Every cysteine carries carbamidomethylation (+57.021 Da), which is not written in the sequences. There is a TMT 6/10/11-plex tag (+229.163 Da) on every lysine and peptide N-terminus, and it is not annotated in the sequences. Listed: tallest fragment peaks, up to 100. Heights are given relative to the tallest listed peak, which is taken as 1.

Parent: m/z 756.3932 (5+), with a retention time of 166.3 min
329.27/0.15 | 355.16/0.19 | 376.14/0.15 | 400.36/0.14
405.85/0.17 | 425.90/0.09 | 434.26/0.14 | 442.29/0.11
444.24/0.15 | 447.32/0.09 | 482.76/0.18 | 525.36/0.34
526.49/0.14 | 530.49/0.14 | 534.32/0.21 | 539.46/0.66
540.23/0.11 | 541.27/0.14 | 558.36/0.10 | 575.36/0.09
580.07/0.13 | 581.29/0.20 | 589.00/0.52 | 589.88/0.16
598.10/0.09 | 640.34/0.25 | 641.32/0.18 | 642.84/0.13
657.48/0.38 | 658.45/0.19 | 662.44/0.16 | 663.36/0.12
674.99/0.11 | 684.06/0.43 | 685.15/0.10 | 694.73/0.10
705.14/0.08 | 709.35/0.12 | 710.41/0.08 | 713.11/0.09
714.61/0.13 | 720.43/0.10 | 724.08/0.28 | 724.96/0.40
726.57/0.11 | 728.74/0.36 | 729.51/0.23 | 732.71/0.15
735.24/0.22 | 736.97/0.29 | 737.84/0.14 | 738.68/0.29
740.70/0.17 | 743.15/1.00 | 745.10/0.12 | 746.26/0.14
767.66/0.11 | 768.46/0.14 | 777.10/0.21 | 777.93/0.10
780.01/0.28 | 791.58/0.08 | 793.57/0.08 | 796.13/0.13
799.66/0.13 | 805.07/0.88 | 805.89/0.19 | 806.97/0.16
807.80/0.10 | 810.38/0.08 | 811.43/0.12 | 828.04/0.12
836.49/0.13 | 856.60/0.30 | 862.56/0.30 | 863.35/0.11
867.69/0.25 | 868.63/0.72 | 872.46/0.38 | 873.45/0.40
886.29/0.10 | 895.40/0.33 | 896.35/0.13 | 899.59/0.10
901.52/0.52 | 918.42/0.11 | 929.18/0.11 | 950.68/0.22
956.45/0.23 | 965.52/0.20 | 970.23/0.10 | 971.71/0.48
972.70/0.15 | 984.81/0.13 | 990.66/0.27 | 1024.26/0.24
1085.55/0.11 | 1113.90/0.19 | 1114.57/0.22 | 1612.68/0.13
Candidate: VDHQTGPIVW(kyn)GEPGTNGQHAFYQLIHQGTK
P(correct): 85%
Other contenders: another sequence or form, probability 15%
Modified residues: oxidation to kynurenine on W10 | Chemical formula: C164[13C]8H259N45[15N]2O49 | Error: -3.5 ppm | Bonds covered: 16 of 29 | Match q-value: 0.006 | Precursor neutral mass: 3776.930 Da
Identified fragments:
* 329.27 = b1
* 355.16 = b4^2
* 376.14 = y1
* 400.36 = y5^2
* 405.85 = b5^2
* 434.26 = b6^2
* 444.24 = b2
* 482.76 = b7^2
* 534.32 = y3
* 539.46 = b8^2
* 581.29 = b3
* 589.00 = b9^2
* 662.44 = y4
* 684.06 = b10^2
* 709.35 = b4
* 777.10 = b12^2
* 799.66 = y5
* 805.07 = y20^3
* 810.38 = b5
* 901.52 = y22^3
* 929.18 = y14^2

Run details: organism=Mus musculus. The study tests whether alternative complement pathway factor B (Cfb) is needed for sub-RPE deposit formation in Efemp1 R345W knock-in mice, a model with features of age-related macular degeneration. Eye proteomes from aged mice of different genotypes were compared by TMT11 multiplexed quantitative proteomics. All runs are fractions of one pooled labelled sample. Proteolysis: trypsin. Mass spectrometer: Orbitrap Fusion Lumos. Fragmentation method: CID. Fragment m/z values are accurate only to about 0.5.